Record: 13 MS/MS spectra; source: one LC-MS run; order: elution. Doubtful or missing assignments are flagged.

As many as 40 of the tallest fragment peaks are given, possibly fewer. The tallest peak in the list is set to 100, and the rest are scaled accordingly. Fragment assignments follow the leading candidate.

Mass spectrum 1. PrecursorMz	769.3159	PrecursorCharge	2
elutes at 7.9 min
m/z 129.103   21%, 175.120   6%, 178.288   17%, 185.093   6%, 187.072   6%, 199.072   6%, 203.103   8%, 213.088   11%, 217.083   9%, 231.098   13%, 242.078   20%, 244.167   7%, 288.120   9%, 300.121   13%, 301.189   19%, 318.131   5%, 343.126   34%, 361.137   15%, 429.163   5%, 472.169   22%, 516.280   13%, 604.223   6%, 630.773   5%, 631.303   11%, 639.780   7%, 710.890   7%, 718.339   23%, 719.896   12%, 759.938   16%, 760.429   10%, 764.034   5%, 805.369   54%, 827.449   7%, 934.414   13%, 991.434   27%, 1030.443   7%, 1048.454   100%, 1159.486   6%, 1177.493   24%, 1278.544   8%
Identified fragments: y(2) at 244.167; y(3) at 301.189; y(5) at 516.280; y(6) at 631.303; y(7) at 718.339; y(8) at 805.369; y(9) at 934.414; y(10) at 991.434; y(11) at 1048.454; y(12) at 1177.493; y(13) at 1278.544; y(13)^2+ at 639.780; b(3) at 361.137; b(6) at 604.223; y(1)-18 at 129.103; y(11)-18 at 1030.443; y(12)-18 at 1159.486; y(13)-18^2+ at 630.773; b(2)-18 at 242.078; b(3)-18 at 343.126; b(4)-18 at 472.169; internal EG at 187.072; internal ES-18 at 199.072; internal ET-28 at 203.103; internal ET-18 at 213.088; internal ES at 217.083; internal ET at 231.098; internal TEG at 288.120
Proposed sequence: [Carbamyl]-SETEGGESSDSQGPK
Confidence: very likely
Other possibilities: nothing close
Share of listed intensity explained: 83% | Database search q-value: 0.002 | Protein's organism: Mus musculus

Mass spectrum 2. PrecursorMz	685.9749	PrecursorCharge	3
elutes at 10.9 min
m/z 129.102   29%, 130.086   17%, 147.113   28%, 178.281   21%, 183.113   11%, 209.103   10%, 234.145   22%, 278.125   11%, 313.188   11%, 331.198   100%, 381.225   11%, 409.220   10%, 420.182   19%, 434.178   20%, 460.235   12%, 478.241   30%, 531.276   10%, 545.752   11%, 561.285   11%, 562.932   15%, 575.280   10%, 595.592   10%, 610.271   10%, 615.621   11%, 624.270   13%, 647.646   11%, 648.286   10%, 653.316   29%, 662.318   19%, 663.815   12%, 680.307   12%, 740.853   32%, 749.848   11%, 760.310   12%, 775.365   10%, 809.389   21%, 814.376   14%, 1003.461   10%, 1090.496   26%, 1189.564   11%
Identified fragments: y(1) at 147.113; y(2) at 234.145; y(3) at 331.198; y(4) at 460.235; y(5) at 531.276; y(6) at 662.318; y(7) at 809.389; y(9) at 1003.461; y(10) at 1090.496; y(10)^2+ at 545.752; y(11) at 1189.564; y(12)^2+ at 663.815; y(14)^2+ at 740.853; y(16)^3+ at 595.592; b(4) at 409.220; b(8)^2+ at 434.178; b(12)^2+ at 624.270; y(1)-18 at 129.102; y(1)-17 at 130.086; y(3)-18 at 313.188; y(15)-98^2+ at 775.365; b(2)-18 at 183.113; b(5)-98 at 478.241; b(12)-98^2+ at 575.280; b(15)-98^2+ at 749.848; b(16)-98^2+ at 814.376; a(4) at 381.225; precursor-98^3+ at 653.316; internal AH at 209.103
Proposed sequence: LSAHS[Phospho]PGHVSGHFMAEPSK
Confidence: near certain
Other possibilities: nothing close
Share of listed intensity explained: 80% | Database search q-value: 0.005 | Protein's organism: Mus musculus

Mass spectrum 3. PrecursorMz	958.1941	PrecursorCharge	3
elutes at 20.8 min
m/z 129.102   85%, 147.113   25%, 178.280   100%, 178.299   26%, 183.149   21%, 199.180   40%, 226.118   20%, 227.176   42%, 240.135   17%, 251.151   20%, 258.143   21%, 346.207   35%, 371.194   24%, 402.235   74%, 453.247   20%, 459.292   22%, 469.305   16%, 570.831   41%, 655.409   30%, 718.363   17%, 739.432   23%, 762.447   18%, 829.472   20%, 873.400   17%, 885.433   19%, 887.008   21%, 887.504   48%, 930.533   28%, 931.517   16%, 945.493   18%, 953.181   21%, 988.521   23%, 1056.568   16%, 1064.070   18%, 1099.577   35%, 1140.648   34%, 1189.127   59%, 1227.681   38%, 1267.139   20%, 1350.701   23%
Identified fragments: y(1) at 147.113; y(3) at 346.207; y(4) at 459.292; y(6) at 655.409; y(13)^2+ at 739.432; y(16)^2+ at 887.504; y(22)^2+ at 1267.139; b(2) at 227.176; b(4) at 469.305; b(9) at 1099.577; y(1)-18 at 129.102; y(2)-17 at 258.143; y(19)-18^2+ at 1064.070; a(2) at 199.180; internal LEQ at 371.194
Proposed sequence: LILEQMQKDPQALSEHLKN[Deamidated]PVIAQK
Confidence: toss-up
Other possibilities: LILEQMQKDPQ[Deamidated]ALSEHLKNPVIAQK [long shot]; LILEQMQKDPQALSEHLKNPVIAQK isolated at M+1 [long shot]
Protein's organism: Mus musculus

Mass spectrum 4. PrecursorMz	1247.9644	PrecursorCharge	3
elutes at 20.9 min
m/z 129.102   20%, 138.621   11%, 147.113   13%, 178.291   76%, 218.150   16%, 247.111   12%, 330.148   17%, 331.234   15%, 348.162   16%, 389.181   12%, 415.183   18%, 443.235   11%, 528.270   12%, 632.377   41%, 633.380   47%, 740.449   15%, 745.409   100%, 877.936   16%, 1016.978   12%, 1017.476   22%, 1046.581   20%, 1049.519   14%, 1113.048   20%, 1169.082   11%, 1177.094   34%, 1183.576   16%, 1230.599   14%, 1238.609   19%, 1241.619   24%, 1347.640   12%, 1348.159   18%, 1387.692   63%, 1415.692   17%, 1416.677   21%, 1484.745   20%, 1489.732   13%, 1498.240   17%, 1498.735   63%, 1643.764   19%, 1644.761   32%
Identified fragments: y(1) at 147.113; y(2) at 218.150; y(3) at 331.234; y(7) at 745.409; y(10) at 1046.581; y(13) at 1387.692; b(6) at 740.449; b(19)^2+ at 1113.048; b(20)^2+ at 1177.094; b(26)^2+ at 1498.240; y(1)-18 at 129.102; y(16)-17^2+ at 877.936; b(26)-17^2+ at 1489.732; precursor-17^3+ at 1241.619; internal PSTE at 415.183; internal PSTEL at 528.270; b(26)^2+ iso1 at 1498.735
Proposed sequence: KRGWVLGPNNYYSFASQQQKPEDSTIPSTELAK isolated at M+2
Confidence: very likely
Other possibilities: nothing close
Share of listed intensity explained: 49% | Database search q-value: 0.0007 | Protein's organism: Mus musculus

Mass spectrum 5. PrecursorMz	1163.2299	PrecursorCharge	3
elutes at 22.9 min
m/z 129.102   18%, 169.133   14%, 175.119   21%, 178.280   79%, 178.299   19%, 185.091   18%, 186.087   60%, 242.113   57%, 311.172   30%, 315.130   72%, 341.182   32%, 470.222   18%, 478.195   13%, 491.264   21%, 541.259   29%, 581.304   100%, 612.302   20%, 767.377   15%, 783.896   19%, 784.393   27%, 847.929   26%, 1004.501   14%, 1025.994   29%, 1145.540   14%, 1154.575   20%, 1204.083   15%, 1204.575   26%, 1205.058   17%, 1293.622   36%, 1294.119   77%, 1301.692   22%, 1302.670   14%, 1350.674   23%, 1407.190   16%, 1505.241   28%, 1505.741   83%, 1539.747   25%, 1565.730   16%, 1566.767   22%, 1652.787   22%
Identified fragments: y(4) at 491.264; y(21)^2+ at 1293.622; y(23)^2+ at 1407.190; y(25)^2+ at 1505.241; b(2) at 186.087; b(3) at 315.130; b(4) at 478.195; b(20)^2+ at 1154.575; y(1)-18 at 129.102; b(14)-17 at 1565.730; internal PVN at 311.172; y(21)^2+ iso1 at 1294.119; y(25)^2+ iso1 at 1505.741
Proposed sequence: NAEYPVNLPVEDIQKRPDQTWVQC[Carbamidomethyl]DAC[Carbamidomethyl]LK isolated at M+1
Confidence: likely
Other possibilities: NAEYPVNLPVEDIQKRPDQTWVQ[Deamidated]C[Carbamidomethyl]DAC[Carbamidomethyl]LK [long shot]
Protein's organism: Mus musculus

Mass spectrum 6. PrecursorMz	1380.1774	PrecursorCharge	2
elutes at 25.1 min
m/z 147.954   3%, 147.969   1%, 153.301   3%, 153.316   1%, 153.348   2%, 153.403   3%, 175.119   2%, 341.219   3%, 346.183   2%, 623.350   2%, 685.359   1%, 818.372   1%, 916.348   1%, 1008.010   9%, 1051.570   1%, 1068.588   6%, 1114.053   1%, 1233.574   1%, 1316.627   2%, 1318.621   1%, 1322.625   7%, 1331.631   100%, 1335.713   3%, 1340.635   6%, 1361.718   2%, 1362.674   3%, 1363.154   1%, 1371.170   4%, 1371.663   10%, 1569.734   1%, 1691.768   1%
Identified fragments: y(1) at 175.119; y(3) at 346.183; y(6) at 685.359; y(9) at 1068.588; y(18)^2+ at 1008.010; y(20)^2+ at 1114.053; b(15) at 1691.768; y(9)-17 at 1051.570; y(14)-17 at 1569.734; precursor-18^2+ at 1371.170; precursor-17^2+ at 1371.663
Proposed sequence: YLQQPDCLLVGTNMDNRLPLENGR
Confidence: very likely
Other possibilities: nothing close
Share of listed intensity explained: 21% | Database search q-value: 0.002 | Protein's organism: Mus musculus

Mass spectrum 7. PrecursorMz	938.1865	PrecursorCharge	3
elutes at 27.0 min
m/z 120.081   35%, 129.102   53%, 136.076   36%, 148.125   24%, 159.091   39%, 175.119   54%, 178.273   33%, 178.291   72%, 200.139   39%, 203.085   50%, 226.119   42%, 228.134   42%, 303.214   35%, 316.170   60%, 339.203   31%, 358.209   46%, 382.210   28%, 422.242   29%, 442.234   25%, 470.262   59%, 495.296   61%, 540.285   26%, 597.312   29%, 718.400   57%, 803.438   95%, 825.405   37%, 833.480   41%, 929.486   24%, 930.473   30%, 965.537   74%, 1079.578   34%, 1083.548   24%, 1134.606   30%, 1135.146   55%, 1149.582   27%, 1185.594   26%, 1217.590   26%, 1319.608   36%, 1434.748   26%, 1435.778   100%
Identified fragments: y(4) at 358.209; y(15) at 1435.778; y(15)^2+ at 718.400; y(20)^2+ at 965.537; b(2) at 203.085; b(3) at 316.170; y(1)-18 at 129.102; y(10)-18^2+ at 470.262; internal APG at 226.119; internal PQI at 339.203; internal PGIN at 382.210; internal NIPP at 422.242; internal PGINI at 495.296
Proposed sequence: MALVEPQIPGINIPPNVADKALTAPGGK isolated at M+1
Confidence: toss-up
Other possibilities: nothing close

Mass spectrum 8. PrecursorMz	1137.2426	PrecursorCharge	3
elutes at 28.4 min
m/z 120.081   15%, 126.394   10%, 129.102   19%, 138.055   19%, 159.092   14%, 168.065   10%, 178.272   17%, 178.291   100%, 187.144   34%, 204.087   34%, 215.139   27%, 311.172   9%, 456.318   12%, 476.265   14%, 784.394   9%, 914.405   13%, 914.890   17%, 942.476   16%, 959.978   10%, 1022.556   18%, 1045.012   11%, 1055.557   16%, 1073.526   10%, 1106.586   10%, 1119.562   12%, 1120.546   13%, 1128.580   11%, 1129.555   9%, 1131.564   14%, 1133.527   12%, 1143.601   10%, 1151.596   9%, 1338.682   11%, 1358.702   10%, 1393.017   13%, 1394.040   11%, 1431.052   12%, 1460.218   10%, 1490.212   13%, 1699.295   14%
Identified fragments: y(4) at 456.318; y(9) at 942.476; y(10) at 1055.557; y(20)^2+ at 1133.527; y(1)-18 at 129.102; y(19)-17^2+ at 1045.012; immonium F at 120.081
Proposed sequence: LKATVVNVTSEC[Carbamidomethyl]PLDDVYNFSLNGADEPVIK isolated at M+2
Confidence: toss-up
Other possibilities: nothing close

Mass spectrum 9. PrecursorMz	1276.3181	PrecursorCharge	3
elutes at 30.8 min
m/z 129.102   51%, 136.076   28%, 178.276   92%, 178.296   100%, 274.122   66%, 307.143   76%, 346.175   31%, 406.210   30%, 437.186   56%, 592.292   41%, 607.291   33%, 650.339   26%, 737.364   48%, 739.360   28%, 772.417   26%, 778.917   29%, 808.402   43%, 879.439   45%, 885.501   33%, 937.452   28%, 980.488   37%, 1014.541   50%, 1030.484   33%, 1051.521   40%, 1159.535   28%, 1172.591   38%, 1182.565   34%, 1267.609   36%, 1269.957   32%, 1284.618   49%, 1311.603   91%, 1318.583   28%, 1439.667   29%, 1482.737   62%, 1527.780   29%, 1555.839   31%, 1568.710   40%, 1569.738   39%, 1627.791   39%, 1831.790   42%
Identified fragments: y(2) at 307.143; y(3) at 406.210; y(4) at 592.292; y(5) at 739.360; y(7) at 1030.484; y(8) at 1159.535; y(11) at 1482.737; b(7) at 772.417; b(8) at 885.501; b(9) at 1014.541; b(15) at 1555.839; y(1)-18 at 129.102; precursor-17^3+ at 1269.957; immonium Y at 136.076
Proposed sequence: KSELNSLLEGGEGKLPTC[Carbamidomethyl]IATGSPIIEYQFWVC[Carbamidomethyl]K isolated at M+2
Confidence: very likely
Other possibilities: nothing close
Share of listed intensity explained: 32% | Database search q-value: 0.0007 | Protein's organism: Mus musculus

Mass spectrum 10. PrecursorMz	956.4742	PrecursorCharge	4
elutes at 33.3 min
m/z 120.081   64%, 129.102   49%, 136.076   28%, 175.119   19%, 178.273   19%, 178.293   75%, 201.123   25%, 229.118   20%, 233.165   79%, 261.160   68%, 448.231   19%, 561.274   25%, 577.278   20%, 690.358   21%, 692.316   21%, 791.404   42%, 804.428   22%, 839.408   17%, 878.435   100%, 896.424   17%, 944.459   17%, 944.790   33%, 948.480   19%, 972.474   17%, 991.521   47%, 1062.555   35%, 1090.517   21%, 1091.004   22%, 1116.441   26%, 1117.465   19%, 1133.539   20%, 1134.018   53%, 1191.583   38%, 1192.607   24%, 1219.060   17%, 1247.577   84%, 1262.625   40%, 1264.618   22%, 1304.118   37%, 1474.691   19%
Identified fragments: y(1) at 175.119; y(3) at 448.231; y(4) at 577.278; y(5) at 690.358; y(6) at 791.404; y(7) at 878.435; y(8) at 991.521; y(9) at 1062.555; y(10) at 1191.583; y(11) at 1262.625; b(25)^3+ at 944.459; immonium Y at 136.076; b(25)^3+ iso1 at 944.790
Proposed sequence: AEKSEEYAEQLHVQLADKDLYVAEALSTLESWR isolated at M+1
Confidence: toss-up
Other possibilities: AEKSEEYAEQLHVQ[Deamidated]LADKDLYVAEALSTLESWR [long shot]; AEKSEEYAEQ[Deamidated]LHVQLADKDLYVAEALSTLESWR [long shot]

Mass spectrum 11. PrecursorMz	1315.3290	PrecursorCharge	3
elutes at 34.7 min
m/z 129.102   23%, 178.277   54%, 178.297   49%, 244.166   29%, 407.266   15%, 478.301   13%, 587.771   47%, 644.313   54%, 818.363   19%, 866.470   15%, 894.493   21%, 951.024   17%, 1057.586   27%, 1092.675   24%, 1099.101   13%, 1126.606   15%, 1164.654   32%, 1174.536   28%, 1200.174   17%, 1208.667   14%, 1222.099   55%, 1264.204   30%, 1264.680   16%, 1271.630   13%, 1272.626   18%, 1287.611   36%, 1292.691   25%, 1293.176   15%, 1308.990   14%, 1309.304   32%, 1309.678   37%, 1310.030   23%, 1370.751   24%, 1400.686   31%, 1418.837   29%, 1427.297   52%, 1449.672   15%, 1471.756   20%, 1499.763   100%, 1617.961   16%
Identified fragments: y(3) at 407.266; y(4) at 478.301; y(7) at 866.470; y(10) at 1208.667; y(21)^2+ at 1222.099; y(22)^2+ at 1271.630; b(6) at 818.363; b(9) at 1174.536; b(9)^2+ at 587.771; b(10) at 1287.611; b(10)^2+ at 644.313; b(11) at 1400.686; b(12) at 1499.763; y(1)-18 at 129.102; y(11)-17 at 1292.691; precursor-17^3+ at 1308.990
Proposed sequence: IRIC[Carbamidomethyl]C[Carbamidomethyl]DELNLLVPFC[Carbamidomethyl]NAETDKATTLQWTTAFLK isolated at M+2
Confidence: very likely
Other possibilities: nothing close
Share of listed intensity explained: 45% | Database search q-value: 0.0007 | Protein's organism: Mus musculus

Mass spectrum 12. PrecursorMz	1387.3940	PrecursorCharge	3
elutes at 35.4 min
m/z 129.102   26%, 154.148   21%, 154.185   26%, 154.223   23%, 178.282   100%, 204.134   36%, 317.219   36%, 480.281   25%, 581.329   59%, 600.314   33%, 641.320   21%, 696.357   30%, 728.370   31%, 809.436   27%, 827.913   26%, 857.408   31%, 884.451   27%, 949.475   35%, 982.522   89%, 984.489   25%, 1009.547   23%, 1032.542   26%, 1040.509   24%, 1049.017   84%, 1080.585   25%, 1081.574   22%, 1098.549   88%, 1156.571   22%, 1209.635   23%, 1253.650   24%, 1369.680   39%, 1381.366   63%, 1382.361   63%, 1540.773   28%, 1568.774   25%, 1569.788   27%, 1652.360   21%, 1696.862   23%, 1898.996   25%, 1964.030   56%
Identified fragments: y(2) at 204.134; y(3) at 317.219; y(4) at 480.281; y(5) at 581.329; y(6) at 696.357; y(7) at 809.436; y(9) at 1009.547; y(10) at 1080.585; y(11) at 1209.635; y(14) at 1568.774; y(15) at 1696.862; y(18) at 1964.030; y(18)^2+ at 982.522; b(5) at 600.314; b(6) at 728.370; b(7) at 857.408; b(10) at 1156.571; b(12) at 1369.680; b(15)^2+ at 827.913; b(16)^2+ at 884.451; b(18)^2+ at 984.489; b(19)^2+ at 1049.017; b(20)^2+ at 1098.549; y(1)-18 at 129.102; b(19)-17^2+ at 1040.509; precursor-17^3+ at 1381.366; y(14) iso1 at 1569.788
Proposed sequence: LYSVHQEGNKNVGLDIEAEVPAVKDMLEASILDTYLGK isolated at M+1
Confidence: very likely
Other possibilities: nothing close
Share of listed intensity explained: 70% | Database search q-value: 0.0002

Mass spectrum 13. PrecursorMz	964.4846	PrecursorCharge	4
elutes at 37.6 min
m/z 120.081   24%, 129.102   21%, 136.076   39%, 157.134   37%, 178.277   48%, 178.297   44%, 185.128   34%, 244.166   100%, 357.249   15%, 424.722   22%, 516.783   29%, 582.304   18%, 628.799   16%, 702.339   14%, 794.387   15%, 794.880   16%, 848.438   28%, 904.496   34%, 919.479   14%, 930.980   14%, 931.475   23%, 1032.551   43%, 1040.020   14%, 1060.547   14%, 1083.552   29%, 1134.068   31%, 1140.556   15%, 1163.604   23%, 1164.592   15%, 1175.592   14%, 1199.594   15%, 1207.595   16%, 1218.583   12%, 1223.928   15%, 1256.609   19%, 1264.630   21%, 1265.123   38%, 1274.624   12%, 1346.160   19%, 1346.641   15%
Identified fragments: y(2) at 244.166; y(3) at 357.249; y(10) at 1175.592; y(16)^2+ at 930.980; y(18)^2+ at 1040.020; y(19)^2+ at 1083.552; y(20)^2+ at 1134.068; y(21)^2+ at 1207.595; y(22)^2+ at 1264.630; y(23)^2+ at 1346.160; y(32)^3+ at 1223.928; b(2) at 185.128; b(9) at 904.496; b(10) at 1032.551; b(10)^2+ at 516.783; b(11) at 1163.604; b(11)^2+ at 582.304; b(14)^2+ at 794.387; y(1)-18 at 129.102; a(2) at 157.134; immonium F at 120.081; immonium Y at 136.076; y(16)^2+ iso1 at 931.475; y(22)^2+ iso1 at 1265.123
Proposed sequence: IAPRPPNSAQMYNFTSFAMVLNEVDKEMESVIPK isolated at M+1
Confidence: very likely
Other possibilities: nothing close
Share of listed intensity explained: 68% | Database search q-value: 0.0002 | Protein's organism: Mus musculus

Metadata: The sample was taken from Mus musculus. The study asks how the NMD endonuclease SMG6 acts in male germ cells and whether it links to the chromatoid body and the piRNA pathway. Testis lysates from adult mice were immunoprecipitated with anti-SMG6, anti-SMG7 or rabbit IgG control, and the bound proteins were identified by mass spectrometry. Conditions of this sample: material: chromatoid body from testis; genotype: control (Smg6 floxed, Ngn3-Cre negative); extract: DDX4 immunoprecipitation (chromatoid body isolation). Protease for the digest: trypsin. Setup: LTQ Orbitrap Elite, HCD.